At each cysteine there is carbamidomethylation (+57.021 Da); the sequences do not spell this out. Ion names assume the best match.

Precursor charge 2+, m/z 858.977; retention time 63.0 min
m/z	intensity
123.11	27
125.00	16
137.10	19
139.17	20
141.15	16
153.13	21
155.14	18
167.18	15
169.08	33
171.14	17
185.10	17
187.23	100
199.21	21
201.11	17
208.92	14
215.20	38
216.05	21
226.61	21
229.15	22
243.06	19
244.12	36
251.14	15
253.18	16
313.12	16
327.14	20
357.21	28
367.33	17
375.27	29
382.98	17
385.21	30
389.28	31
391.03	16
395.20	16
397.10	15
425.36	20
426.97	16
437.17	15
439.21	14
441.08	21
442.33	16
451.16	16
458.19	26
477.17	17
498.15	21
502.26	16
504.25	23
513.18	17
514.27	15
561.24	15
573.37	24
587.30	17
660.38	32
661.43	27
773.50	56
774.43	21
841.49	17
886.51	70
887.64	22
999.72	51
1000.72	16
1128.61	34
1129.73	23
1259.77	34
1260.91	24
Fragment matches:
y3 +LEK: 389.28
y4 +L: 502.26
y5 +A: 573.37
y6 +S: 660.38
y7 +I: 773.50
y8 +I: 886.51
y9 +L: 999.72
y10 +E: 1128.61
y11 +M: 1259.77
b2 +TL: 215.20
b4 +NE: 458.19
a2: 187.23
a5: 561.24
y7 M+1: 774.43
y8 M+1: 887.64
y9 M+1: 1000.72
y10 M+1: 1129.73
y11 M+1: 1260.91
Match: TLNEMELIISALLEK [near certain]
Mods: none
Matched intensity: 41%
Protein match: 3-dehydroquinate synthase (aroB, P57604)
Precursor neutral mass: 1715.939 Da
Order not shown by the fragments: T1-L2, N3-E4, L13-K15

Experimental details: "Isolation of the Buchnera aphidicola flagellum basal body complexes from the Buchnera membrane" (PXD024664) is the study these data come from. The sample was sourced from Buchnera aphidicola str. APS (Acyrthosiphon pisum). Experimental condition: strain: APS (symbiont of Acyrthosiphon pisum); material: Buchnera cells isolated from pea aphids; host: Acyrthosiphon pisum line LSR1, 4th instar. The sample was digested using trypsin. The instrument in this experiment was Orbitrap Fusion. Low-resolution MS/MS; allow 0.5 m/z on fragment masses.